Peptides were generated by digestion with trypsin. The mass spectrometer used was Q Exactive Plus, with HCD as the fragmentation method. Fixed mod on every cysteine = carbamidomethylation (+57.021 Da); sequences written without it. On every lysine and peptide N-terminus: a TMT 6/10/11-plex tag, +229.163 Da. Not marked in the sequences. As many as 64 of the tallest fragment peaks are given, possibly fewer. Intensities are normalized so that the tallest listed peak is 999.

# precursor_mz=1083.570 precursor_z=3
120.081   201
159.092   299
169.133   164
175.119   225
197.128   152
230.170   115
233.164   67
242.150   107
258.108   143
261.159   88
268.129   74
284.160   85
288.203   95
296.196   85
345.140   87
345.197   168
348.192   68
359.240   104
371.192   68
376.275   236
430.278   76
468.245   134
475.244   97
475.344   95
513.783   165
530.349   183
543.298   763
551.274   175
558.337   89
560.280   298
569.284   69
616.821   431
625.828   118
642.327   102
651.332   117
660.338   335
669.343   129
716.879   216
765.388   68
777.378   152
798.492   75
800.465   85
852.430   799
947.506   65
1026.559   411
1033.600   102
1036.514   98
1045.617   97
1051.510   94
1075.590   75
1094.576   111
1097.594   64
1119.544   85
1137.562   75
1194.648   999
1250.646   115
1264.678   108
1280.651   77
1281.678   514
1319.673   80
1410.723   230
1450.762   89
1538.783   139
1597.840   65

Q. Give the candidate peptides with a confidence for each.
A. DPTPPDPSTISLFLQESPAPELEQAALR - 0.99

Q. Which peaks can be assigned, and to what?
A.
m/z 120.081: Imm-F
m/z 175.119: y1
m/z 230.170: tag ion
m/z 233.164: internal-LF-28
m/z 242.150: internal-LQ
m/z 258.108: internal-QE
m/z 261.159: internal-LF
m/z 288.203: y2
m/z 345.140: internal-QES
m/z 345.197: b1
m/z 348.192: internal-SLF
m/z 359.240: y3
m/z 371.192: internal-LQE
m/z 430.278: y4
m/z 513.783: y9(2+)
m/z 543.298: b3
m/z 558.337: y5
m/z 800.465: y7
m/z 852.430: b6
m/z 947.506: y17-18(2+)
m/z 1026.559: y9
m/z 1036.514: b8
m/z 1097.594: y10
m/z 1119.544: b9-18
m/z 1137.562: b9
m/z 1194.648: y11
m/z 1250.646: b10
m/z 1281.678: y12
m/z 1319.673: b11-18
m/z 1410.723: y13
m/z 1450.762: b12
m/z 1538.783: y14
m/z 1597.840: b13

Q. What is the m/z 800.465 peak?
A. That peak, m/z 800.465, is y7: the last 7 residues (LEQAALR), charge 1+.

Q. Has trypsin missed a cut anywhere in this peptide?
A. Missed sites: 0.

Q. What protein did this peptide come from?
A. Probable cytosol aminopeptidase (pepA, A0ABX6NJZ2), residues 178 to 205.